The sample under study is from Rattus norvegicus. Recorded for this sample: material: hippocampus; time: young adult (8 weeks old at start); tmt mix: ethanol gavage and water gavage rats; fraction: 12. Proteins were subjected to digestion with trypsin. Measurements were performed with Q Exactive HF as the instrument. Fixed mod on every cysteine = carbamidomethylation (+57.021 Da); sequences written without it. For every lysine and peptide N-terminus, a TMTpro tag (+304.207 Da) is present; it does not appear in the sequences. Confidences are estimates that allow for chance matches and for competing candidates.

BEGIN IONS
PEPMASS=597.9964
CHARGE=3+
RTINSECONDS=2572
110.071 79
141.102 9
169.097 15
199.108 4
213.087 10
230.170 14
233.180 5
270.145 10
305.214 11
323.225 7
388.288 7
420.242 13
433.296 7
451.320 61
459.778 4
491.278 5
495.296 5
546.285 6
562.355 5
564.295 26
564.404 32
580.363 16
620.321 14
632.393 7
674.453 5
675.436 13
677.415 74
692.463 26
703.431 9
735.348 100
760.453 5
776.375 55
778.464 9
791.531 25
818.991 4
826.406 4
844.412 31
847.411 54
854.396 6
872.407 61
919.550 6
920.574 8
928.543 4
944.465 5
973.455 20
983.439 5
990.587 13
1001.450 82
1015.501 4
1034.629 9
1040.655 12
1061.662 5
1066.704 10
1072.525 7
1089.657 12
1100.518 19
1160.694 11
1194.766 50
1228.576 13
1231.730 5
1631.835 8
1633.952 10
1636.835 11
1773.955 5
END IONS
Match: DAEN[+0.9840]HEVQLK (confidence 99%)
Modified residues: deamidation on N4
Formula: C65[13C]14H128N16[15N]4O26
Mass error: +0.8 ppm
Backbone bonds with an ion: 9 of 9
Protein match: Nuclear migration protein nudC (Nudc, Q63525)
Taxon: Rattus norvegicus
Stretches of unproven order: none
Peak assignments: 110.071 is immonium H, 305.214 is intact tag, 420.242 is b(1), 451.320 is y(1), 491.278 is b(2), 564.404 is y(2), 620.321 is b(3), 674.453 is y(3)-H2O, 675.436 is y(3)-NH3, 692.463 is y(3), 735.348 is b(4), 791.531 is y(4), 844.412 is a(5), 854.396 is b(5)-H2O, 872.407 is b(5), 920.574 is y(5), 973.455 is a(6), 983.439 is b(6)-H2O, 1001.450 is b(6), 1072.525 is a(7), 1100.518 is b(7), 1228.576 is b(8)